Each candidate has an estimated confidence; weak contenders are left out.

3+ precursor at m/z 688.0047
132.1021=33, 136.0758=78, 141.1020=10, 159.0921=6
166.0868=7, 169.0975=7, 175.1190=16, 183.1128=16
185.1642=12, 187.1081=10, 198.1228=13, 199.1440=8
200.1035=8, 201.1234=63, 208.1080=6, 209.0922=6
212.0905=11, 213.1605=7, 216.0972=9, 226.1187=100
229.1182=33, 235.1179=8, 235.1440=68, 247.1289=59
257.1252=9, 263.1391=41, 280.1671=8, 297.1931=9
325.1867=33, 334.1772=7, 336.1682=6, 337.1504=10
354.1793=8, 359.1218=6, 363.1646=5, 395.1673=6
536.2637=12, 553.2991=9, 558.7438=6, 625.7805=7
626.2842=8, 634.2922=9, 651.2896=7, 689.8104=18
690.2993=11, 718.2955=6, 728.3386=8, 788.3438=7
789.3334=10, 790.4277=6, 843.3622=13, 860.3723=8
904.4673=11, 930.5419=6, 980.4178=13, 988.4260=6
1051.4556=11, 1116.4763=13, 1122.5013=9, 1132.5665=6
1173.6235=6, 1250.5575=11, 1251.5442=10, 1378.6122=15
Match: VYAGAEHN[+0.9840]HAAQQPQVLDI [98%]
Modified residues: deamidation on N8
Chemical formula: C90H136N26O30
Intensity explained: 64%
Bonds covered: 11 of 18
Protein's organism: Proteus mirabilis
Residues whose order the peaks leave open: V1-Y2, G4-H7, P14-L17
Fragment annotation: 226.1187 [int QP], 136.0758 [imm Y], 235.1440 [a2], 247.1289 [y2], 263.1391 [b2], 229.1182 [y2-H2O], 325.1867 [int PQV], 132.1021 [y1], 689.8104 [b13++], 1378.6122 [b13], 198.1228 [int QP-CO], 980.4178 [b9], 843.3622 [b8], 185.1642 [int VL-CO], 1051.4556 [b10], 1250.5575 [b12], 553.2991 [int PQVLD], 257.1252 [int QQ], 1122.5013 [b11], 354.1793 [int QQP], 728.3386 [b7], 626.2842 [b12++ M+1], 200.1035 [int AQ], 213.1605 [int VL], 334.1772 [b3], 625.7805 [b12++], 395.1673 [int GAEH], 363.1646 [int YAGA]

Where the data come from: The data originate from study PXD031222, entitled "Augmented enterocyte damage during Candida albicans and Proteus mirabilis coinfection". Organisms in this study: Candida albicans and Proteus mirabilis HI4320. Sample details: strain: HI4320; medium: KBM cell culture medium; treatment: none (unconditioned medium); time: 5 h. Digest: trypsin. The measurements were made on Q Exactive HF.